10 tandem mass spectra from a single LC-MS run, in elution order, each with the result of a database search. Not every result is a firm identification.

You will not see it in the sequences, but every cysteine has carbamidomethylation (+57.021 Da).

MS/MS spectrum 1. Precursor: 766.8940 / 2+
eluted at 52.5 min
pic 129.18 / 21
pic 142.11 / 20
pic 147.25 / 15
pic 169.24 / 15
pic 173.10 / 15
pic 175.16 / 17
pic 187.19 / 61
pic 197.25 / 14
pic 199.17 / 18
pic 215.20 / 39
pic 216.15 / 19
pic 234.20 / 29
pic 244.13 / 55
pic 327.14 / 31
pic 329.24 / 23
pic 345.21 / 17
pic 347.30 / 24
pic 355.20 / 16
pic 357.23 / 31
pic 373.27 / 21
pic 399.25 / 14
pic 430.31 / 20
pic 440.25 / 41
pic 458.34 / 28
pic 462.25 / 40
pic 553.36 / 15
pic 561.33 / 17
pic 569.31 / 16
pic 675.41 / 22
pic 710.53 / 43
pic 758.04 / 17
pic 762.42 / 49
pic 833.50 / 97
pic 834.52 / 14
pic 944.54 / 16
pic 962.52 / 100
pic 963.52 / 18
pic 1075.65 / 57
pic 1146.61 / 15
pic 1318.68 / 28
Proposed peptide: LTN(+0.98)GALEASNVDLSK
Posterior probability: 95%
Alternative assignments: none in contention
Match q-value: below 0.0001 | Measured neutral mass: 1531.773 Da
Peak identities:
129.18 y1-H2O
147.25 y1
187.19 a2
197.25 b2-H2O
215.20 b2
234.20 y2
329.24 y3-H2O
347.30 y3
430.31 a5
440.25 b5-H2O
458.34 b5
462.25 y4
553.36 b6-H2O
561.33 y5
675.41 y6
710.53 y14++
758.04 parent-H2O++
762.42 y7
833.50 y8
834.52 y8 M+1
944.54 y9-H2O or a10
962.52 y9
963.52 y9 M+1
1075.65 y10
1146.61 y11
1318.68 y13

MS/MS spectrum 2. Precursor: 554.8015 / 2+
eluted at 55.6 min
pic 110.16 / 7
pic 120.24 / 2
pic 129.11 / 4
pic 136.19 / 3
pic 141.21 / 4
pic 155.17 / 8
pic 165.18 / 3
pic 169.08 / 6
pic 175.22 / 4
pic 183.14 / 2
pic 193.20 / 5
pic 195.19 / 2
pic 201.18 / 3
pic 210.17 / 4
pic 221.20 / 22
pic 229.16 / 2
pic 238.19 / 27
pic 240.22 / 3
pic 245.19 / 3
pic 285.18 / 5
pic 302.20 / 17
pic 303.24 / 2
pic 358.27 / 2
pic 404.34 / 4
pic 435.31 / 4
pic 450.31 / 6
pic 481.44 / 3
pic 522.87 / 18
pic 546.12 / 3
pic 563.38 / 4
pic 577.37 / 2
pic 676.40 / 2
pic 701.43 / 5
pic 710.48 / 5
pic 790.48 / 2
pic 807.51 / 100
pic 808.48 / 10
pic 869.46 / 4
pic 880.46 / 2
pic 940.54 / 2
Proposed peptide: (+26.02)-M(+15.99)KPFIFGAR
Posterior probability: 60%
Alternative assignments: none in contention
Measured neutral mass: 1107.588 Da
Peak identities:
120.24 F immonium
175.22 y1
229.16 y2-NH3
302.20 b2
303.24 y3
450.31 y4
563.38 y5
710.48 y6
790.48 y7-NH3
807.51 y7
808.48 y7 M+1

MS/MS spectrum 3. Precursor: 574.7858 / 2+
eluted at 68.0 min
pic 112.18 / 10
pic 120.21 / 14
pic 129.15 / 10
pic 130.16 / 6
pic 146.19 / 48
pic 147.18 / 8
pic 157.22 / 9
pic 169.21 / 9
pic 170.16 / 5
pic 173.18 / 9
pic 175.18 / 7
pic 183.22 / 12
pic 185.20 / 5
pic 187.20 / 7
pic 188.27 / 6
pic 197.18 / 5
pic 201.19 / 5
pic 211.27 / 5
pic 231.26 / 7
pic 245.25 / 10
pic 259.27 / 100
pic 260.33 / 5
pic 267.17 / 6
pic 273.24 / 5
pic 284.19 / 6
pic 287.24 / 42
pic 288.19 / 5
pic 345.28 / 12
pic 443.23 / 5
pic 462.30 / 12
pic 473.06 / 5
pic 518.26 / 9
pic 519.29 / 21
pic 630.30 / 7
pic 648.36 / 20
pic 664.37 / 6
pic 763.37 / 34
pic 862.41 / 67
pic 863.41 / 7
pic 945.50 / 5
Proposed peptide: (+26.02)-IFVDEGPSMK
Posterior probability: 65%
Alternative assignments: none in contention
Measured neutral mass: 1147.557 Da
Peak identities:
112.18 a1
120.21 F immonium
129.15 y1-H2O
147.18 y1
259.27 a2
287.24 b2
462.30 y4
519.29 y5
648.36 y6
763.37 y7
862.41 y8
863.41 y8 M+1

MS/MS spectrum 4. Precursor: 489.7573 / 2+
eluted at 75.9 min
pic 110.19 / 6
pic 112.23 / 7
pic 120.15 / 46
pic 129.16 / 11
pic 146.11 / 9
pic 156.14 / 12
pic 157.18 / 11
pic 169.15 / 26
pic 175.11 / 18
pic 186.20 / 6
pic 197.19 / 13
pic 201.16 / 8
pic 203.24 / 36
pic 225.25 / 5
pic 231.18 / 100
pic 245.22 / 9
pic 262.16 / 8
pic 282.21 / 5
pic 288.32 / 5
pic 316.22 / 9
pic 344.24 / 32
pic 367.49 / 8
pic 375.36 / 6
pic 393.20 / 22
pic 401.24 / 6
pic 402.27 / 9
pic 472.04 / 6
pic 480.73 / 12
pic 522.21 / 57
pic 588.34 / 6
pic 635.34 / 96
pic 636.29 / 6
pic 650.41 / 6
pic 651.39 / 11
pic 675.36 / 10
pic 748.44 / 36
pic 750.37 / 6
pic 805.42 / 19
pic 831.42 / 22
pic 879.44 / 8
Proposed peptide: (+26.02)-FGLLEMSR
Posterior probability: 85%
Alternative assignments: none in contention
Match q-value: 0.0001 | Measured neutral mass: 977.500 Da
Peak identities:
120.15 F immonium
146.11 a1
175.11 y1
203.24 a2
231.18 b2
245.22 y2-NH3
262.16 y2
316.22 a3
344.24 b3
393.20 y3
480.73 parent-H2O++
522.21 y4
635.34 y5
636.29 y5 M+1
748.44 y6
805.42 y7

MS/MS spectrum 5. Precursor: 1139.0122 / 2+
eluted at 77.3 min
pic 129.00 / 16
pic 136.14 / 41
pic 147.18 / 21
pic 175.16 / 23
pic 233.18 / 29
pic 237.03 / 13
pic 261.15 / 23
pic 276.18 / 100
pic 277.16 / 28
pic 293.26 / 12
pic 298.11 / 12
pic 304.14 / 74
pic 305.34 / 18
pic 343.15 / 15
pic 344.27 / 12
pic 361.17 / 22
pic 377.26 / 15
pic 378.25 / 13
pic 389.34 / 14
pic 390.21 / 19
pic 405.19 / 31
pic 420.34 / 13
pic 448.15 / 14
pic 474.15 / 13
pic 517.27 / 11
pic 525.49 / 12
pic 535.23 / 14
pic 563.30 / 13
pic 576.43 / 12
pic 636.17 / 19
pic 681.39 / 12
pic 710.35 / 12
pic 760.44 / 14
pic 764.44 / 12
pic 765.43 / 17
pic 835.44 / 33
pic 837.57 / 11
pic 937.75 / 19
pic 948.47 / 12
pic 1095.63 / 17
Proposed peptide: (+26.02)-NYTPYEGDESFLAGATDATTK
Posterior probability: 85%
Alternative assignments: none in contention
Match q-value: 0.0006 | Measured neutral mass: 2276.010 Da
Peak identities:
136.14 Y immonium
147.18 y1
276.18 a2
304.14 b2
377.26 a3
405.19 b3
420.34 y4
474.15 a4
517.27 y5-H2O
535.23 y5
764.44 y8
835.44 y9
948.47 y10
1095.63 y11

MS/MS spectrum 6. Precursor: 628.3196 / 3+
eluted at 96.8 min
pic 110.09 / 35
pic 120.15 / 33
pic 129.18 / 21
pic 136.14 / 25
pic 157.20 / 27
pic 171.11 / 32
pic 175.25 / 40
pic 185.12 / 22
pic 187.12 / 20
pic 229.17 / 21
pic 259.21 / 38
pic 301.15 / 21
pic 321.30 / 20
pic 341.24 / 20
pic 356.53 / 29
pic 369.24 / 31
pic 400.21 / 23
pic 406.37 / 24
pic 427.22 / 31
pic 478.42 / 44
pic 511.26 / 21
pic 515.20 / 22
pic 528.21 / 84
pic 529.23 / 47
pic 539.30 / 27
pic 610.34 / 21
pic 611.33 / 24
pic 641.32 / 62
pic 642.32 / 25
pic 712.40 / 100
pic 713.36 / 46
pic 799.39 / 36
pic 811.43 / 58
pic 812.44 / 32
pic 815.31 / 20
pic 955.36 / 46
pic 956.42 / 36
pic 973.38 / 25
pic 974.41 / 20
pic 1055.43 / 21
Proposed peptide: (+26.02)-FLHDFEGTVVAITHDR
Posterior probability: 40%
Alternative assignments: none in contention
Measured neutral mass: 1881.937 Da
Peak identities:
110.09 H immonium
120.15 F immonium
157.20 y1-H2O
175.25 y1
259.21 a2
321.30 y5++
400.21 y11+++
406.37 y7++ or b3-H2O
427.22 y3
478.42 b8-H2O++
511.26 y4-NH3 or a4
528.21 y4
539.30 b4
641.32 y5
642.32 y5 M+1
712.40 y6
713.36 y6 M+1
811.43 y7
812.44 y7 M+1
815.31 b6
973.38 b8
974.41 b8 M+1

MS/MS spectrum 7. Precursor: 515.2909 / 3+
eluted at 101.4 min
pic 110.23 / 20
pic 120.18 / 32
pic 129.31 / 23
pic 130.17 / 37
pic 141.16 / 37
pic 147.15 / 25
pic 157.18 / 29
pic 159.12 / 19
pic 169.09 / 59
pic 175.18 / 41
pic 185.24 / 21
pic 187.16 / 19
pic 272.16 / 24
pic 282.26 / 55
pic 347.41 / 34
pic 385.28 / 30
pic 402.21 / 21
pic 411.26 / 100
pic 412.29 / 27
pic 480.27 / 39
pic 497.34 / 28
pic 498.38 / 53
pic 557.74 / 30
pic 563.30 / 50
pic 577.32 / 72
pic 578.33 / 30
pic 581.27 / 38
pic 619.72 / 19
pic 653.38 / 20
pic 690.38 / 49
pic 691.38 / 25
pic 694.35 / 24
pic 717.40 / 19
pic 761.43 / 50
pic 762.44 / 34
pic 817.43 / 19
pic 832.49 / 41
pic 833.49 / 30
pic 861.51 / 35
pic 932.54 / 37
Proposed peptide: (+26.02)-AALESTLAAITESLK
Posterior probability: 90%
Alternative assignments: none in contention
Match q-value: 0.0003 | Measured neutral mass: 1542.851 Da
Peak identities:
141.16 a2
147.15 y1
169.09 b2
282.26 b3
411.26 b4
412.29 b4 M+1
480.27 b5-H2O
498.38 b5
577.32 y5
578.33 y5 M+1
581.27 b6-H2O
690.38 y6
691.38 y6 M+1
694.35 b7-H2O
761.43 y7
832.49 y8

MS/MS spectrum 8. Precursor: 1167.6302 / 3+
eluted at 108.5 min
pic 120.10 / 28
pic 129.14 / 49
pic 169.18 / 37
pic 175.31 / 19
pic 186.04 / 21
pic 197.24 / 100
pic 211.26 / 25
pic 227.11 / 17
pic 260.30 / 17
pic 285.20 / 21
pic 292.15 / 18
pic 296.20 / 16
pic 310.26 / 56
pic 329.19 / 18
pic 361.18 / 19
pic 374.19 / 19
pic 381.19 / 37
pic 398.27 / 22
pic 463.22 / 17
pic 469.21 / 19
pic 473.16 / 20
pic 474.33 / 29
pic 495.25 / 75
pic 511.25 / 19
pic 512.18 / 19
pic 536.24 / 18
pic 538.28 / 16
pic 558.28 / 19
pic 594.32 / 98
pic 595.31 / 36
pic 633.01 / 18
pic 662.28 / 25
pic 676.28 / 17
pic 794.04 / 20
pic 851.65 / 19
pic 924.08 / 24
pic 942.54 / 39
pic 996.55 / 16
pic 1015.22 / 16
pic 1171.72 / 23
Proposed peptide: (+26.02)-VAIANVLKEEGFIEDFKVEGDTKPELELTLK
Posterior probability: 40%
Alternative assignments: none in contention
Measured neutral mass: 3499.869 Da
Peak identities:
120.10 F immonium
129.14 y1-H2O
169.18 a2
197.24 b2
260.30 y2
292.15 b3-H2O
310.26 b3
361.18 y3
381.19 b4
474.33 y4
495.25 b5
594.32 b6
595.31 b6 M+1
924.08 y16++
942.54 y8
1015.22 b18++
1171.72 y10

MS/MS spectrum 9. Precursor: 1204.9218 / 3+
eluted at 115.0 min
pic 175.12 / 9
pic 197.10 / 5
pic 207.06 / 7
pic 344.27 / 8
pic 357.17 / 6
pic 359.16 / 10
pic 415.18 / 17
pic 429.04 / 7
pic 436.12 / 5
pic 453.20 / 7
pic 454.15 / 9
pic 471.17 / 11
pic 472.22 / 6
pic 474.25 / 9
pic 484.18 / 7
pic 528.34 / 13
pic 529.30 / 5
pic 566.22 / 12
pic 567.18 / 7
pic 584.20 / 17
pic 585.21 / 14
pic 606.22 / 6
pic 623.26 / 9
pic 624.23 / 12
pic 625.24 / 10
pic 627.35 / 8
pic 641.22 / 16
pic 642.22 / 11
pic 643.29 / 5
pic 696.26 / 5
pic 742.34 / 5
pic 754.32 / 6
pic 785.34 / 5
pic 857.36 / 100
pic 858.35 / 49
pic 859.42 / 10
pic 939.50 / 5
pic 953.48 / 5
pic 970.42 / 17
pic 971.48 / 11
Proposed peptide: (+43.01)-EANNLGIPVFAIVDTNSDPDGVDFVIPGNDDAIR
Posterior probability: 35%
Alternative assignments: none in contention
Measured neutral mass: 3611.744 Da
Peak identities:
175.12 y1
359.16 y3
454.15 b4-H2O
474.25 y4
624.23 b6-H2O
742.34 y7-H2O
857.36 y8
858.35 y8 M+1
953.48 y9-NH3
970.42 y9
971.48 y9 M+1

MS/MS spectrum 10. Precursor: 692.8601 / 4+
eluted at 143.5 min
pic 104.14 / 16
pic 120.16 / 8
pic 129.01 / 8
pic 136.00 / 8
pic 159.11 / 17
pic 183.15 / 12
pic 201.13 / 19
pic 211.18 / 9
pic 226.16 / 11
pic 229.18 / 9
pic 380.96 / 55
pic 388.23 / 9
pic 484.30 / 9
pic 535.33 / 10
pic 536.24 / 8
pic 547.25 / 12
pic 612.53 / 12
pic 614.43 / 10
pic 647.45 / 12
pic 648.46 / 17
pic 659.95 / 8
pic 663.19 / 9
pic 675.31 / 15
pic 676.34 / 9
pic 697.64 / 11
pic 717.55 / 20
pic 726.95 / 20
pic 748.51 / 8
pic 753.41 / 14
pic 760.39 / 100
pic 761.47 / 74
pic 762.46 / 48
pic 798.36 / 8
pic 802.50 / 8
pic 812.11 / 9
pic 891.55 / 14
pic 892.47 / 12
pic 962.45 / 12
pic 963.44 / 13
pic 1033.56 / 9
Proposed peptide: EVDWTQLDHVIDAVIAAMPQFAGIK at M+1
Posterior probability: 90%
Alternative assignments: none in contention
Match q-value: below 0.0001 | Measured neutral mass: 2767.411 Da (M+1 peak)
Peak identities:
104.14 M immonium
120.16 F immonium
129.01 y1-H2O
159.11 W immonium
201.13 a2
211.18 b2-H2O
229.18 b2
380.96 y7++
388.23 y4
535.33 y5
612.53 b10++
659.95 b11-H2O++
663.19 y6
717.55 b12-H2O++
760.39 y7
802.50 b14-H2O++
891.55 y8
962.45 y9
1033.56 y10

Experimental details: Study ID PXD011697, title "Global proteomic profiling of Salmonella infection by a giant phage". The sample material stems from Salmonella phage SPN3US. Experimental condition: material: cells; medium: M9CA medium with glucose. The peptides come from proteins digested with trypsin. Measurements were performed with Orbitrap Fusion Lumos as the instrument. Expect fragment mass errors of up to 0.5 m/z.